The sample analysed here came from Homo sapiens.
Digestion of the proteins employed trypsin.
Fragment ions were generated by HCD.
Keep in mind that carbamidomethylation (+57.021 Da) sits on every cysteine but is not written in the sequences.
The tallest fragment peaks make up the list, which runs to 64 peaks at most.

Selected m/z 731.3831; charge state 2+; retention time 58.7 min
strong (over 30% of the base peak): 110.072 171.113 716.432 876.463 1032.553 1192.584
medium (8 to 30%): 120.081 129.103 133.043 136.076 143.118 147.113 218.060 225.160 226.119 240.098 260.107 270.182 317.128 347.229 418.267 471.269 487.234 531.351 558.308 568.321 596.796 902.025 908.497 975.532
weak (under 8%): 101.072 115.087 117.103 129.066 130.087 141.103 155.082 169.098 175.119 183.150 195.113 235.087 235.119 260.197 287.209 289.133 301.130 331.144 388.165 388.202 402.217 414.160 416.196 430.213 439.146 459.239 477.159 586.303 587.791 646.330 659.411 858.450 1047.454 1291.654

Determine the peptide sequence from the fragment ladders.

The precursor m/z of 731.3831 at charge 2+ translates to a neutral mass of 1460.752 Da.

Series: y; read from: C-terminus; start: water plus a proton (19.018):
y1 147.113: +128.095 = K
y2 260.197: +113.084 = L/I
y3 347.229: +87.032 = S
y4 418.267: +71.038 = A
y5 531.351: +113.084 = L/I
y? 659.411: +128.060 = possibly Q, or A + G
y? 716.432: +57.021 = G
y? 876.463: +160.031 = C(+57.02)
y? 975.532: +99.069 = V
y? 1032.553: +57.021 = G
y? 1192.584: +160.031 = C(+57.02)
y? 1291.654: +99.070 = V
Gap from the last y ion to MH+: 170.10 = possibly A + V, or G + L/I

b ladder as read from the N-terminus, with a proton (1.007) as the base:
b2 171.113: +170.106 = possibly A + V, or G + L/I
b3 270.182: +99.069 = V
b4 430.213: +160.031 = C(+57.02)
b5 487.234: +57.021 = G
b6 586.303: +99.069 = V

Combined: <170.106>VCGVCG<128.060>LASLK. These steps give only the mass of each gap. I and L are not distinguished.

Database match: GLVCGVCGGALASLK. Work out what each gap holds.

170.106: GL, 170.106 by calculation
128.060: GA, 128.059 by calculation
Its calculated mass is 1460.748 Da, and the precursor gives 1460.752.

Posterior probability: 0.99
Interpreted peaks: 147.113 (y1) | 260.197 (y2) | 347.229 (y3) | 418.267 (y4) | 531.351 (y5) | 659.411 (y7) | 716.432 (y8) | 876.463 (y9) | 975.532 (y10) | 1032.553 (y11) | 1192.584 (y12) | 596.796 (y12++) | 1291.654 (y13) | 646.330 (y13++) | 171.113 (b2) | 270.182 (b3) | 430.213 (b4) | 487.234 (b5) | 586.303 (b6) | 129.103 (y1-H2O) | 130.087 (y1-NH3) | 858.450 (y9-H2O) | 587.791 (y12-H2O++) | 143.118 (a2) | 402.217 (a4) | 459.239 (a5) | 558.308 (a6) | 101.072 (GA-CO internal) | 129.066 (GA internal) | 218.060 (CG internal) | 260.107 (VC internal) | 317.128 (VCG internal) | 416.196 (VCGV internal) | 477.159 (CGVC internal) | 133.043 (imm(C(cam)))